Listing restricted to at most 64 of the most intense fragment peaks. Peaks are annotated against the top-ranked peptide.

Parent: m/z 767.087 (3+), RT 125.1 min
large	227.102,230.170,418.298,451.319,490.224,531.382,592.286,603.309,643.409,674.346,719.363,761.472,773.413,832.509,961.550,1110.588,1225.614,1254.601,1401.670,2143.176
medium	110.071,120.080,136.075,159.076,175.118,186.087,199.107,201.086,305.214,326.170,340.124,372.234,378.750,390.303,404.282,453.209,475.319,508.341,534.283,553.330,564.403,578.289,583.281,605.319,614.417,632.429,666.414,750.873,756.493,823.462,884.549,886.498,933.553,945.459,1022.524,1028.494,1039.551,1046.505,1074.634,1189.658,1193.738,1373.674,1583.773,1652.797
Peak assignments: {"490.224": "y4", "603.309": "y5", "674.346": "y6", "773.413": "y7", "886.498": "y8", "1039.551": "y9", "1110.588": "y10", "1225.614": "y11", "418.298": "b1", "531.382": "b2", "632.429": "b3", "761.472": "b4", "832.509": "b5", "961.550": "b6", "1074.634": "b7", "1189.658": "b8", "1022.524": "y9-NH3", "614.417": "b3-H2O", "390.303": "a1", "933.553": "a6", "201.086": "internal-EA", "340.124": "internal-DAH[Oxidation]", "453.209": "internal-IDAH[Oxidation]", "110.071": "immonium H", "305.214": "tag ion"}
Leading candidate: [TMTpro]-ILTEAEIDAH[Oxidation]LVALAERD (prob. 90%)
Chemical formula: C94[13C]7H168N24[15N]2O34; Intensity explained: 49%; Bonds covered: 14 of 17; Protein match: Proteasome subunit alpha type-6 (Psma6, Q9QUM9); Location: 229-246; Protein's organism: Mus musculus; Neutral mass: 2298.239 Da; Order not fixed by the main ion series: A15-D18

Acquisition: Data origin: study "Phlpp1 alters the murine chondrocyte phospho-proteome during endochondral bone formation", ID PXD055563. Sample origin: Mus musculus. The protein sample was treated with trypsin for digestion. Acquired on Orbitrap Fusion Lumos.